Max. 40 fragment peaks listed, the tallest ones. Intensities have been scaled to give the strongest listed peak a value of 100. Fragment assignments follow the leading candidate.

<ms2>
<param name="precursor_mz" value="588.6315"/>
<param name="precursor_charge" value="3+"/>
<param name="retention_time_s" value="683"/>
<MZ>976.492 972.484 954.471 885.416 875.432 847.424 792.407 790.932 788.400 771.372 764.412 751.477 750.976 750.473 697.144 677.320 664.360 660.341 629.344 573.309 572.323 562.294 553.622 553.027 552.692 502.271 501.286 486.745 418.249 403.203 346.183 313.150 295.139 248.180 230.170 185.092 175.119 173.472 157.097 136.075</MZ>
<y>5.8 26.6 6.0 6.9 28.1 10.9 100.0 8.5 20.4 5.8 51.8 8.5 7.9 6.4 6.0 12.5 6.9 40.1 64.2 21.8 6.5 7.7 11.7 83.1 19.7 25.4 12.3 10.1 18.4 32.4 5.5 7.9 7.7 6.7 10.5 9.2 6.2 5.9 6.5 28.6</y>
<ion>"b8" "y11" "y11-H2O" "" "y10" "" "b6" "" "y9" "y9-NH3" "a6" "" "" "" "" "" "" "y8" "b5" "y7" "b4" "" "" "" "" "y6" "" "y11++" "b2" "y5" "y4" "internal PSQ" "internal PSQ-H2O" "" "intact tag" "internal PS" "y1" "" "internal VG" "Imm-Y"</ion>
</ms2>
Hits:
- [TMT6plex]-STPGGYPSQSAVGGGGR (99%)
Modifications: a TMT 6/10/11-plex tag on the N-terminus
Chemical formula: C71[13C]4H119N22[15N]O26
Error: -4.2 ppm
Intensity explained: 71%
Bond coverage: 12 of 16
Protein's organism: Chaetomium thermophilum
Precursor neutral mass: 1762.873 Da

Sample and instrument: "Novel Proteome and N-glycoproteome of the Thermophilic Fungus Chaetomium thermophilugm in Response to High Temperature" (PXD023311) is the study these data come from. The biological material was derived from Thermochaetoides thermophila. Recorded for this sample: strain: CGMCC 3.17990; material: mycelium; medium: CCM medium; time: 3 days growth; temperature: 30, 50 and 55 °C mixed in one TMT set; fraction: 9. The proteins were cleaved with trypsin. Instrument: Q Exactive Plus; fragmentation: HCD.